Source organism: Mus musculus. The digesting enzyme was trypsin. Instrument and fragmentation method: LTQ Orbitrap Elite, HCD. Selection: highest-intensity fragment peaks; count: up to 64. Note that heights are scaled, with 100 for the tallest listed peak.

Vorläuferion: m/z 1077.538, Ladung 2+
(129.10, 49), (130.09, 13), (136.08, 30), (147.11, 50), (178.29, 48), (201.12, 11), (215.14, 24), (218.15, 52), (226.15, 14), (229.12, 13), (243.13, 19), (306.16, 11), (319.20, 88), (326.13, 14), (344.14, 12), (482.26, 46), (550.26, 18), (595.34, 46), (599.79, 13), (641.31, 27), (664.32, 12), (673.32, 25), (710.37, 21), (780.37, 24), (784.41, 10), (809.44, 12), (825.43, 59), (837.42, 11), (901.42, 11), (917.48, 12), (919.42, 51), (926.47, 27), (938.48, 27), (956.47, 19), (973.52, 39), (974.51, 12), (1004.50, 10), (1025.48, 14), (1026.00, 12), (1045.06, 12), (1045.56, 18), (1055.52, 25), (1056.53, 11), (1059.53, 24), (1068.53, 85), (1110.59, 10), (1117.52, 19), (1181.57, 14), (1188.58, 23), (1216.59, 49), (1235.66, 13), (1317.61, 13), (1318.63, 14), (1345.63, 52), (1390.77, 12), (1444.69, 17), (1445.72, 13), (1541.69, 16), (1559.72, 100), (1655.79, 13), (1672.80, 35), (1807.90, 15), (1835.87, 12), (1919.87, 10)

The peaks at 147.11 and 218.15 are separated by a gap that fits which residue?
With a residue mass of 71.04, alanine (A) matches the gap of 71.04.

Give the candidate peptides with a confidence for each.
1. EIFDSRGNPTVEVDLYTAK	0.99

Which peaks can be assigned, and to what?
{"b14+": 1559.72, "y3+": 319.20, "prec-H2O++": 1068.53, "y15++": 825.43, "b12+": 1345.63, "y2+": 218.15, "b8+": 919.42, "y1+": 147.11, "y1-H2O+": 129.10, "b11+": 1216.59, "y5+": 595.34, "y4+": 482.26, "b15+": 1672.80, "immonium Y": 136.08, "y8+": 938.48, "internal-PTVEVD": 641.31, "b12++": 673.32, "b14++": 780.37, "a2+": 215.14, "y6+": 710.37, "b2+": 243.13, "b10+": 1117.52, "y17++": 956.47, "b10-H2O++": 550.26, "b13+": 1444.69, "internal-EVD-H2O": 326.13, "y1-NH3+": 130.09, "y11+": 1235.66, "b15-NH3+": 1655.79, "internal-VE": 229.12, "b11-H2O++": 599.79, "y7+": 809.44, "internal-EVD": 344.14, "b16+": 1835.87, "b12-H2O++": 664.32, "y2-NH3+": 201.12, "b8-H2O+": 901.42, "b17-NH3+": 1919.87, "b18++": 1004.50}

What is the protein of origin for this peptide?
Alpha-enolase (Eno1, P17182), residues 10 to 28; number of other genes with the same peptide: 1.

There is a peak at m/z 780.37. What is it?
The ion at m/z 780.37 is b14++, corresponding to the first 14 residues (EIFDSRGNPTVEVD), charge 2+.

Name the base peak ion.
m/z 1559.72: b14+, the first 14 residues (EIFDSRGNPTVEVD), charge 1+.

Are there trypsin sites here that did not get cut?
Yes; the enzyme missed 1, after R6.